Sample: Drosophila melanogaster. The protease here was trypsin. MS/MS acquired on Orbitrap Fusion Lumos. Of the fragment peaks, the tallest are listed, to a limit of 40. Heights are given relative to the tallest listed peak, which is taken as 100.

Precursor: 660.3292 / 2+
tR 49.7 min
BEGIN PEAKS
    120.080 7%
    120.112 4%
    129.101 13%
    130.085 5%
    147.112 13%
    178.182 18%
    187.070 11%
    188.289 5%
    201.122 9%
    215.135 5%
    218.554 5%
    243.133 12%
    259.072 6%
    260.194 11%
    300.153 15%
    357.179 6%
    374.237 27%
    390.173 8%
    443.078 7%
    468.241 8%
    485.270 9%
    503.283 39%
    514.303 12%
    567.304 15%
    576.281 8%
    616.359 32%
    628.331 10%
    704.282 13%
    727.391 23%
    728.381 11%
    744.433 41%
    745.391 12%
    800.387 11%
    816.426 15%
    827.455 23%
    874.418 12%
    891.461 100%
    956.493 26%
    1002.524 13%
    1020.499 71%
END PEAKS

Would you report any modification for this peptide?
The answer is yes: oxidation on M5.

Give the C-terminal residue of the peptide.
That is lysine (K).

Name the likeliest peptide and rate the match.
ADLEM(ox)QIENLK (99%)

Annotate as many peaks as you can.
[(129.101, "y1-H2O"), (130.085, "y1-NH3"), (147.112, "y1"), (187.070, "b2"), (243.133, "int(LE)"), (260.194, "y2"), (300.153, "b3"), (374.237, "y3"), (485.270, "y4-H2O"), (503.283, "y4"), (567.304, "y9++"), (616.359, "y5"), (704.282, "b6"), (727.391, "y6-NH3"), (744.433, "y6"), (827.455, "y7-CH4SO"), (874.418, "y7-NH3"), (891.461, "y7"), (956.493, "y8-CH4SO"), (1020.499, "y8")]